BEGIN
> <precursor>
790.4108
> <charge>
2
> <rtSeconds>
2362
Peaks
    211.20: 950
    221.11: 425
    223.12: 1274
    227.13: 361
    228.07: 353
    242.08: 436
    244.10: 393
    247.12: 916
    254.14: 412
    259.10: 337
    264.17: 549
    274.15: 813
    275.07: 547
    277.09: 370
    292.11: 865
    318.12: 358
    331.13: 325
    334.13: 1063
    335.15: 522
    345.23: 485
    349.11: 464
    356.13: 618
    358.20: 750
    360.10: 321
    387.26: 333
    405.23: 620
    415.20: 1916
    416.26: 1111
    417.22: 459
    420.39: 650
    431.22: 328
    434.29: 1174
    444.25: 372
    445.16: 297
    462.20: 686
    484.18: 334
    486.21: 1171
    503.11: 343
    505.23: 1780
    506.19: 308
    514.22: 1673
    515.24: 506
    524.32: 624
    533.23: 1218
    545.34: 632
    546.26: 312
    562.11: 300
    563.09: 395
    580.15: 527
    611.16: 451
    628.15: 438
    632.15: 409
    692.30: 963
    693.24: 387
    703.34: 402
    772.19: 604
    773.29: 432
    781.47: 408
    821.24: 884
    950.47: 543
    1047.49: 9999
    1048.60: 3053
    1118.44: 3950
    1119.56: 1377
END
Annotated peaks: y2 274.15; y3 345.23; y5 545.34; y6 692.30; y7 821.24; y8 950.47; y9 1047.49; y9^2 524.32; y10 1118.44; b2 292.11; b3 349.11; b4 462.20; b5 533.23; b3-H2O 331.13; b4-H2O 444.25; a2 264.17; a4 434.29; a5 505.23; p-H2O^2 781.47; y6 M+1 693.24; y9 M+1 1048.60; y10 M+1 1119.56
Interpretation: KYGLAPEEFEAAVR
Confidence: secure
Close rivals: none
Elemental formula: C72H110N18O22
Theoretical neutral mass: 1578.8042 Da
From protein: Phosphoserine phosphatase (serB, P94512)
Neutral mass: 1578.807 Da
Stretches of unproven order: K1-Y2, E10-A11, V13-R14

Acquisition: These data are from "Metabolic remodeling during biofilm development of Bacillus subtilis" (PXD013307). Taxonomy: Bacillus subtilis subsp. subtilis NCIB 3610 = ATCC 6051 = DSM 10. Cell pellets lysed in 6 M guanidine HCl with heating, methanol precipitation, reduction/alkylation (TCEP/CAA) in urea, overnight trypsin digestion, Strata-X desalting; peptides analysed by nanoLC-MS/MS on Orbitrap instruments. Digestion: trypsin. Precursors were fragmented using HCD. Fragments were measured at unit resolution, so match them within 0.5 m/z.